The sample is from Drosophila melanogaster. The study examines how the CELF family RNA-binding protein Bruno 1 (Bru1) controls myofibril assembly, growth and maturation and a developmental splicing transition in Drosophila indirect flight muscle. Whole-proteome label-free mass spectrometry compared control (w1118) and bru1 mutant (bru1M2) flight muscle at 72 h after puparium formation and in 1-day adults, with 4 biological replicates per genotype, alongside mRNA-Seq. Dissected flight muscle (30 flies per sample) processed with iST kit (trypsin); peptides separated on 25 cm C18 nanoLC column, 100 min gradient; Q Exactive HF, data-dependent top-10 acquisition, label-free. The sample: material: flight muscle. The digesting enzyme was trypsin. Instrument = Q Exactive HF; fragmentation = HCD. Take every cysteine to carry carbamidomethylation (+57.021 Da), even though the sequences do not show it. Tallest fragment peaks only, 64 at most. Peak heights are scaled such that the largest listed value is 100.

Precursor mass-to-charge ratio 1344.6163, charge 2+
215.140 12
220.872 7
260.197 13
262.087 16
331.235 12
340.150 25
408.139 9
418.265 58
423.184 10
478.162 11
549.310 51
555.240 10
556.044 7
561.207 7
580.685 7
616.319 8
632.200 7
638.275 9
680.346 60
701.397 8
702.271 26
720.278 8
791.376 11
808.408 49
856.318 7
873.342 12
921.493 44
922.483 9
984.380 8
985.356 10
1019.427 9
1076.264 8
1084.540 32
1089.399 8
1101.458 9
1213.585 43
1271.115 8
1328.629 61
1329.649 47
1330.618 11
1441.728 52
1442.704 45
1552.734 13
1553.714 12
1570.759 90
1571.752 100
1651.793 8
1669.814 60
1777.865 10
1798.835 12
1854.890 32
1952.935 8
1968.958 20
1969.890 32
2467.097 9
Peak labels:
- y2, 260.197
- y3, 331.235
- y4, 418.265
- y5, 549.310
- y6, 680.346
- y7, 808.408
- y8, 921.493
- y9, 1084.540
- y10, 1213.585
- y11, 1328.629
- y12, 1441.728
- y13, 1570.759
- y14, 1669.814
- y16, 1854.890
- y17, 1968.958
- b6, 720.278
- b9, 1019.427
- y7-NH3, 791.376
- y13-H2O, 1552.734
- y13-NH3, 1553.714
- y14-H2O, 1651.793
- b3-H2O, 340.150
- b5-H2O, 555.240
- b6-H2O, 702.271
- b8-H2O, 873.342
- b10-NH3, 1101.458
- a2, 215.140
- int(NM(ox)), 262.087
- int(DEY), 408.139
- int(DTNM(ox)), 478.162
- y13 isotope, 1571.752
Top hit: EIDTNM(ox)NGQVELDEYLQMMSAIK
Confidence in the match: 0.99
Runners-up: -
Theoretical neutral mass: 2687.2129 Da
Explained intensity: 76%
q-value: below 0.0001
Protein's organism: Drosophila melanogaster